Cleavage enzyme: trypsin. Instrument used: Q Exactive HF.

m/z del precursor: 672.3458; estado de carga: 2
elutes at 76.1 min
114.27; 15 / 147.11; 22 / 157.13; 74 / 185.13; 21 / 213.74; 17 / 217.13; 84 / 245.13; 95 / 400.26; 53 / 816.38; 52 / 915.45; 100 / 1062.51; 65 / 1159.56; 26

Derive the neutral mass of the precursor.
Evaluating 2 × (m/z − 1.00728) gives 1342.677 Da.

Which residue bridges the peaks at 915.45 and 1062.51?
Difference 147.06, in line with phenylalanine (F) (residue mass 147.07).

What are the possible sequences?
AIPFVDEGDGPVK
Chance of being right: 99%

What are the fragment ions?
147.11  y(1)
400.26  y(4)
816.38  y(8)
915.45  y(9)
1062.51  y(10)
1159.56  y(11)
185.13  b(2)
157.13  a(2)
217.13  PF-CO internal
245.13  PF internal

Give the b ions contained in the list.
b2.

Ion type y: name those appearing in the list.
y1, y4, y8, y9, y10 and y11.